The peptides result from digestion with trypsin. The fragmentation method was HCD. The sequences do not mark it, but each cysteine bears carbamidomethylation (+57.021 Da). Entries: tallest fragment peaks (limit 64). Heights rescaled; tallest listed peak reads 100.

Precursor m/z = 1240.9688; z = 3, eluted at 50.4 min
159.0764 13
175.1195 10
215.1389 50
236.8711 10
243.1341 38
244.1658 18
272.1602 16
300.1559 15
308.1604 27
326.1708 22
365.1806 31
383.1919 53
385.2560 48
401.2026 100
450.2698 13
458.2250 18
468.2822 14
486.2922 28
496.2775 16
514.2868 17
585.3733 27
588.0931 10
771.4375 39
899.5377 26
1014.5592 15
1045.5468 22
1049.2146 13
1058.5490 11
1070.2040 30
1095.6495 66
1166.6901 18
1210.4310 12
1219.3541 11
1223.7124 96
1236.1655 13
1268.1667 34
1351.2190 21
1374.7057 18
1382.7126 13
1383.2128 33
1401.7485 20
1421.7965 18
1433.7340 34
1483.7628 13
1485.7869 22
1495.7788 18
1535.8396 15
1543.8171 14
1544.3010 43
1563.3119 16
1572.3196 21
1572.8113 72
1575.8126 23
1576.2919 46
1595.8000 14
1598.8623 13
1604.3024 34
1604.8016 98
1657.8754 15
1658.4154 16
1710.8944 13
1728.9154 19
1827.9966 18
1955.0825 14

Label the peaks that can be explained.
m/z 175.1195: y1
m/z 385.2560: y3
m/z 585.3733: y5
m/z 771.4375: y7
m/z 899.5377: y8
m/z 450.2698: y8++
m/z 1095.6495: y10
m/z 1166.6901: y11
m/z 1223.7124: y12
m/z 1485.7869: y14
m/z 1598.8623: y15
m/z 1045.5468: y19++
m/z 1382.7126: y25++
m/z 1483.7628: y27++
m/z 1575.8126: y29++
m/z 1604.3024: y30++
m/z 243.1341: b2
m/z 401.2026: b4
m/z 514.2868: b5
m/z 1058.5490: b11
m/z 1710.8944: y16-NH3
m/z 1572.3196: y30-CH4SO++
m/z 1595.8000: y30-NH3++
m/z 326.1708: b3-H2O
m/z 383.1919: b4-H2O
m/z 496.2775: b5-H2O
m/z 215.1389: a2
m/z 486.2922: a5
m/z 159.0764: int. TG
m/z 272.1602: int. ITG
m/z 1383.2128: y25++ isotope
m/z 1572.8113: y30-CH4SO++ isotope
m/z 1604.8016: y30++ isotope

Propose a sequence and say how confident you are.
EITGIGPSTTTETETIAKYEIM(ox)DGAPVKGESIPIR
Conf.: 0.99

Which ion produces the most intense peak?
For m/z 401.2026, the assignment is b4: the first 4 residues (EITG), charge 1+.

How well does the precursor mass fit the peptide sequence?
Calc. m/z 1240.9678, error +0.8 ppm.

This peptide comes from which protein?
Vacuolar protein sorting-associated protein 26A (VPS26A, O75436), residues 215 to 249.